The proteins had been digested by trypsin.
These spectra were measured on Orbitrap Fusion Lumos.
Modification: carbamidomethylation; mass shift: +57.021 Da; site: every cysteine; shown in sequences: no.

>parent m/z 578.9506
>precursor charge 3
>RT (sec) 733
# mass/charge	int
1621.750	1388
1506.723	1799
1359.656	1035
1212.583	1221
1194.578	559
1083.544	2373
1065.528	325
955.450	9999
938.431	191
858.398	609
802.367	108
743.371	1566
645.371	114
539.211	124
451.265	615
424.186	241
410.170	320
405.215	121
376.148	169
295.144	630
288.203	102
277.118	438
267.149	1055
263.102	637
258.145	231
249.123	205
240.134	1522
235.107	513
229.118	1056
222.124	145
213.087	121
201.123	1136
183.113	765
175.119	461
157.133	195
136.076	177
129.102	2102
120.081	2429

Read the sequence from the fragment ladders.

Charge 3+ and m/z 578.9506 put the neutral mass of the precursor at 1733.830 Da.

Reading the y ions from the C-terminus, with water plus a proton (19.018) as the start:
y1 175.119: +156.101 = R
y2 288.203: +113.084 = L/I
y3 451.265: +163.062 = Y
y5 743.371: +292.106 = a gap (could be E + Y, in either order)
y6 858.398: +115.027 = D
y7 955.450: +97.052 = P
y8 1083.544: +128.094 = K
y9 1212.583: +129.039 = E
y10 1359.656: +147.073 = F
y11 1506.723: +147.067 = F
y12 1621.750: +115.027 = D
From the last y ion to the intact peptide (MH+): 113.09 = L/I

Sequence with mass gaps: LDFFEKPD<gap 292.106>YLR. Any L could be I.

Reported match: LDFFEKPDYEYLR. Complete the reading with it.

YE weighs 292.106, for the gap of 292.106.
Total: 1733.830 Da calculated, 1733.830 Da from the precursor.

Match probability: 99%
Peak assignments:
mz,ion
120.08,F immonium
136.08,Y immonium
175.12,y1
201.12,a2
213.09,int(PD)
229.12,b2
235.11,int(DF-CO)
240.13,int(EK-H2O)
249.12,int(FE-CO)
258.15,int(EK)
263.10,int(DF)
267.15,int(FF-CO)
277.12,int(FE)
288.20,y2
295.14,int(FF)
376.15,int(PDY)
405.22,int(FEK)
410.17,int(DFF)
424.19,int(FFE)
451.27,y3
539.21,int(DFFE)
743.37,y5
802.37,y12-H2O^2
858.40,y6
938.43,y7-NH3
955.45,y7
1065.53,y8-H2O
1083.54,y8
1194.58,y9-H2O
1212.58,y9
1359.66,y10
1506.72,y11
1621.75,y12